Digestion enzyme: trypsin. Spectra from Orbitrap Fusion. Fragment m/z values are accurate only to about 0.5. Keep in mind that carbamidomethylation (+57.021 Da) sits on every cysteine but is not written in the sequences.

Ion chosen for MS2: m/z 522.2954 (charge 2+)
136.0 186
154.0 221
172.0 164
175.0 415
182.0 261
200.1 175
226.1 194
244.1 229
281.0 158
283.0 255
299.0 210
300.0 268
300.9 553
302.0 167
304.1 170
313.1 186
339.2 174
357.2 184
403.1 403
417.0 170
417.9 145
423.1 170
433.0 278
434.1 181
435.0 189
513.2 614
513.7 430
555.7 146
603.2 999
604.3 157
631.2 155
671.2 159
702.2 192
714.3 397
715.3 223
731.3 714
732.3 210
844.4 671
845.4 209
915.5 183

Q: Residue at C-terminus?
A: Arginine, i.e. R.

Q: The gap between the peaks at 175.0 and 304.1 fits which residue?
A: The step is 129.1; glutamate (E) has residue mass 129.0 and matches it.

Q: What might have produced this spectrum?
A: QALQSLVER (99%)

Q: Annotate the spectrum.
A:
a2: 172.0
y1: 175.0
b2-H2O: 182.0
b2: 200.1
y2: 304.1
b3: 313.1
y3: 403.1
b4-H2O: 423.1
precursor-H2O(2+): 513.2
y5: 603.2
y5+i: 604.3
y6-NH3: 714.3
y6-NH3+i: 715.3
y6: 731.3
y6+i: 732.3
y7: 844.4
y7+i: 845.4
y8: 915.5

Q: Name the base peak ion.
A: The peak at m/z 603.2 is the ion y5, which here means the last 5 residues (SLVER), charge 1+.